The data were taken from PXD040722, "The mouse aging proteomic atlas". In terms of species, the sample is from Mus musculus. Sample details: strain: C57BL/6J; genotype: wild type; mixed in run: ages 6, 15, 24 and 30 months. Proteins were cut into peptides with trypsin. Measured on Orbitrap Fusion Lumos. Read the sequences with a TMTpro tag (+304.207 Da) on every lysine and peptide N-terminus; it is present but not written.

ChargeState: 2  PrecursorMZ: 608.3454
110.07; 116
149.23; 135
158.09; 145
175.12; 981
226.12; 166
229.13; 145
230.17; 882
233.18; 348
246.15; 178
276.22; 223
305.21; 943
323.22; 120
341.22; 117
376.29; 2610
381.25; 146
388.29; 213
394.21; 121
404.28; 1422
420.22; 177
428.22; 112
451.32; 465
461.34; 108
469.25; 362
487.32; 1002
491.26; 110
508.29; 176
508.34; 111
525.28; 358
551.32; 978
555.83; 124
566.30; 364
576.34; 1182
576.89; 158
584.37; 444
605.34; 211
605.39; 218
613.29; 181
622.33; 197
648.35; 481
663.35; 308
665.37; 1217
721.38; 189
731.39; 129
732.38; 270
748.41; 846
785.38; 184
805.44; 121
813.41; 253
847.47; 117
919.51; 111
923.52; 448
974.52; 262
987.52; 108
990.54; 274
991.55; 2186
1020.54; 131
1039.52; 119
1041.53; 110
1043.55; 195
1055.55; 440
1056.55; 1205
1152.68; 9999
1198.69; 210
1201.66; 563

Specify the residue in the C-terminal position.
The residue is arginine (R).

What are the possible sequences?
VM[Oxidation]PPPQAR
Estimated confidence: 95%
Competing matches: none

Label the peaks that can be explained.
158.09 -> y1-NH3, 175.12 -> y1, 229.13 -> y2-NH3, 246.15 -> y2, 305.21 -> intact tag, 376.29 -> a1, 394.21 -> internal-PPQA, 404.28 -> b1, 420.22 -> internal-PPPQ, 487.32 -> b2-CH4SO, 491.26 -> internal-PPPQA, 551.32 -> b2, 576.34 -> parent-CH4SO^2, 584.37 -> b3-CH4SO, 648.35 -> y6-NH3, 665.37 -> y6, 748.41 -> y7-CH4SO

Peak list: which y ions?
y1, y2 and y6.

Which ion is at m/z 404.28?
At m/z 404.28: b1, corresponding to the first residue (V), charge 1+.

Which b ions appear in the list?
b1 and b2.